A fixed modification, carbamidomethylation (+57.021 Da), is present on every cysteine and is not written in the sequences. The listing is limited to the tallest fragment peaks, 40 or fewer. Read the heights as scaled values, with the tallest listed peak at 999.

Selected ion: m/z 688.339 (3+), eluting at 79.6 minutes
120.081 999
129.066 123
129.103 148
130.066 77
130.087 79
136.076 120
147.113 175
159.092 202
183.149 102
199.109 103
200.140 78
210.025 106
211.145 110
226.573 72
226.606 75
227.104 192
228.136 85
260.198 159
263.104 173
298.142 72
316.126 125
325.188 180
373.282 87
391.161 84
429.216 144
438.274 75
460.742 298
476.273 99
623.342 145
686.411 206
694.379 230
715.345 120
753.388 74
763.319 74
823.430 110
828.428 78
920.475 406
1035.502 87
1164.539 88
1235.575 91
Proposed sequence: GAFDPLNLAEDPEAFSELK (0.99)
PTMs: none | Formula: C93H139N21O32 | Matched intensity: 78% | Cleavages seen: 13 of 18 | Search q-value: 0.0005 | Termini: one end was not made by the enzyme
Labelled peaks:
120.081,imm F
129.066,b2
129.103,y1-H2O
130.087,y1-NH3
147.113,y1
183.149,PL-CO internal
199.109,PE-CO internal
200.140,LN-CO internal
211.145,PL internal
227.104,PE internal
228.136,LN internal
260.198,y2
263.104,FD internal
298.142,PEA internal
325.188,PLN internal
391.161,b4
438.274,PLNL internal
460.742,y8 2+
476.273,y4
623.342,y5
694.379,y6
715.345,b7
823.430,y7
828.428,b8
920.475,y8
1035.502,y9
1164.539,y10
1235.575,y11

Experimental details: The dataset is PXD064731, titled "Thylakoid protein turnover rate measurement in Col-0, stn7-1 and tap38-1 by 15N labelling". The sample was prepared from Arabidopsis thaliana. Sample conditions: strain: Col-0; genotype: wild type; treatment: 15N metabolic labelling. Proteolysis: trypsin. Mass spectrometer: Orbitrap Exploris 240. Fragmentation method: HCD.